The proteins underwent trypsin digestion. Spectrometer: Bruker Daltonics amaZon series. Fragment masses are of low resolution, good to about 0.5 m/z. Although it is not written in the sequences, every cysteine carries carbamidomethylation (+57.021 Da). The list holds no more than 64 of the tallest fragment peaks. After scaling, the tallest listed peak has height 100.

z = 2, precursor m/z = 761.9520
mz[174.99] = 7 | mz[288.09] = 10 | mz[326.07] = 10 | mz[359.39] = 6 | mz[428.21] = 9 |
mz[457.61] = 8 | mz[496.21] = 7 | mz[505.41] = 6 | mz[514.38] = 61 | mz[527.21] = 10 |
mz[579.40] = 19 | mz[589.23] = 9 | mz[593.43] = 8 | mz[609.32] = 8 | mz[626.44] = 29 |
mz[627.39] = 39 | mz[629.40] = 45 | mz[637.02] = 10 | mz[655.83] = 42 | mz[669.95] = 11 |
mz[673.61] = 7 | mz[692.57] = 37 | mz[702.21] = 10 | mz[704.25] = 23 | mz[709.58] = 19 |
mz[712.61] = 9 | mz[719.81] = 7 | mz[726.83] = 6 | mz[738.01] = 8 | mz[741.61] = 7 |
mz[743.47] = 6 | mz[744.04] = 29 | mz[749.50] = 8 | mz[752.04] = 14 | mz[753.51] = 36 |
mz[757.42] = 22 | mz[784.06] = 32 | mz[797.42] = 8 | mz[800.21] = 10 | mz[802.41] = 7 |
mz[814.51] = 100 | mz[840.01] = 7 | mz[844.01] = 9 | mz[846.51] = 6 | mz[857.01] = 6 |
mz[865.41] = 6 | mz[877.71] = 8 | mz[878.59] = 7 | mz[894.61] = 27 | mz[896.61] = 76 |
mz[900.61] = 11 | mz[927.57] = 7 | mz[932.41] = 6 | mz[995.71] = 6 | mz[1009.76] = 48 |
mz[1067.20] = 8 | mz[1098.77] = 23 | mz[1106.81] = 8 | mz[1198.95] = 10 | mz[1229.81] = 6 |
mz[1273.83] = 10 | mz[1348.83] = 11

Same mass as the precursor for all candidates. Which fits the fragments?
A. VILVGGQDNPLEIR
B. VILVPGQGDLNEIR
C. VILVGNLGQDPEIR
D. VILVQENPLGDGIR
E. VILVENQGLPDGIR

C fits best.

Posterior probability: 99%
Labelled peaks: y4 at 514.38 | y5 at 629.40 | y6 at 757.42 | y7 at 814.51 | y8 at 927.57 | y10 at 1098.77 | y12 2+ at 655.83 | y13 2+ at 712.61 | b7 at 709.58 | b9 at 894.61 | b10 at 1009.76 | b11 at 1106.81 | b13 at 1348.83 | y7-NH3 at 797.42 | b6-NH3 at 579.40 | b8-NH3 at 749.50 | b9-NH3 at 877.71